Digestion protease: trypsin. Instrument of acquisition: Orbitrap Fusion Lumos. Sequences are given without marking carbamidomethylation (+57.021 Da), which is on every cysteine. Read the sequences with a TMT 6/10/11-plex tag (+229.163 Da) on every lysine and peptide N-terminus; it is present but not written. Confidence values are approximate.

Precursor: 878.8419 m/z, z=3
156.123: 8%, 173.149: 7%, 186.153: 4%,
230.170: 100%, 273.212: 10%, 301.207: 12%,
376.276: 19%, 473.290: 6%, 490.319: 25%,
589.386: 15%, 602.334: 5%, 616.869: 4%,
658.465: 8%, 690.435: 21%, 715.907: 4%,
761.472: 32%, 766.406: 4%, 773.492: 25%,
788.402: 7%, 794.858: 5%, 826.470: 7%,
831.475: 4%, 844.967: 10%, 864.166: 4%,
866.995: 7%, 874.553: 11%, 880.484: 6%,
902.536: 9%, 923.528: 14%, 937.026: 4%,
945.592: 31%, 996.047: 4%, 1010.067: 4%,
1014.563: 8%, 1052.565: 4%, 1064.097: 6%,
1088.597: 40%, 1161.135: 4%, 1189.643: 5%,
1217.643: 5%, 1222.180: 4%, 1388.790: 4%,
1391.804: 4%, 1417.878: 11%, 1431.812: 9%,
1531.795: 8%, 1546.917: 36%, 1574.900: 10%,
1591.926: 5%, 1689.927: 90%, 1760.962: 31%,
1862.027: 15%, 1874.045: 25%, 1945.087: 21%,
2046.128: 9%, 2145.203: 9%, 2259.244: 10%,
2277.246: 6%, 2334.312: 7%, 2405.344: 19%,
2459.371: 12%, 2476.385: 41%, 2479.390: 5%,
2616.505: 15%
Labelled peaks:
mz,ion
376.276,y1 +K
490.319,y2 +N
589.386,y3 +V
690.435,y4 +T
761.472,y5 +A
874.553,y6 +I
945.592,y7 +A
1417.878,y9 +KD
1546.917,y10 +E
831.475,y11++ +D
866.995,y12++ +A
1862.027,y13 +E
2334.312,y15 +KD
301.207,b1 +A
658.465,b2 +K
773.492,b3 +D
902.536,b4 +E
1088.597,b6 +AD
1217.643,b7 +E
1574.900,b8 +K
1689.927,b9 +D
1760.962,b10 +A
1874.045,b11 +I
1945.087,b12 +A
2046.128,b13 +T
2145.203,b14 +V
2259.244,b15 +N
473.290,y2-NH3
1014.563,b13-H2O++
1064.097,b14-H2O++
273.212,a1
1189.643,a7
602.334,KDE internal
230.170,intact tag
Putative IDs:
1. AKDEADEKDAIATVNK | 99%
Modified residues: only the fixed ones
Elemental formula: C103[13C]16H200N24[15N]4O37
Calculated monoisotopic mass: 2633.5047 Da
Precursor mass error: -0.3 ppm
Intensity explained: 74%
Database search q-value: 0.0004
Observed mass: 2633.504 Da